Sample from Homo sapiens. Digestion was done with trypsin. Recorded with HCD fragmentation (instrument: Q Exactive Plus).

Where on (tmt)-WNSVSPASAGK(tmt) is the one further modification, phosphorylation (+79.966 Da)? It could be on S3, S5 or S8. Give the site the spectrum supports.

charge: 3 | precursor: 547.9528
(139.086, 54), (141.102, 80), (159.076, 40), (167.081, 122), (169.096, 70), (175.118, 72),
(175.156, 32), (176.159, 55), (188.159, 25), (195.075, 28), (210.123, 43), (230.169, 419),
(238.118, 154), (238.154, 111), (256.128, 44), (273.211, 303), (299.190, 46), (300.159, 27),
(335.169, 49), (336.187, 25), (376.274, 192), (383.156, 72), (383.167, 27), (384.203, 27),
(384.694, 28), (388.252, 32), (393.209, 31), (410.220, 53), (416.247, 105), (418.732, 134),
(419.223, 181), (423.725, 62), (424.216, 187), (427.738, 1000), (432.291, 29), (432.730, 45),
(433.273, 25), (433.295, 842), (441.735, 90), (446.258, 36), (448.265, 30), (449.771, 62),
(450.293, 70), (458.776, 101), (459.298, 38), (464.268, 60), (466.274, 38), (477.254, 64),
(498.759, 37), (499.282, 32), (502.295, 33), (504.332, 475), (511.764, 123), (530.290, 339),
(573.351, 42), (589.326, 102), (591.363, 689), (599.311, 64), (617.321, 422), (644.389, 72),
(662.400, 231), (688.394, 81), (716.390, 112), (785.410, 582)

When tested against b3 at 617.321 and b4 at 716.390, the placement at S5 holds and the placement at S3 does not. The ions y4 at 591.363 and y5 at 662.400 fit S5 and not S8. The modification lies on S5, hence (tmt)-WNSVS(ph)PASAGK(tmt).

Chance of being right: 0.99
Peak labels: 141.102 PA-CO internal | 159.076 AS internal | 169.096 PA internal | 230.169 whole tag | 238.118 PAS-H2O internal | 256.128 PAS internal | 376.274 y1 | 388.252 a1 | 416.247 b1 | 433.295 y2 | 502.295 a2 | 504.332 y3 | 530.290 b2 | 573.351 y4-H2O | 589.326 a3 | 591.363 y4 | 599.311 b3-H2O | 617.321 b3 | 644.389 y5-H2O | 662.400 y5 | 688.394 a4 | 716.390 b4 | 785.410 b5-H3PO4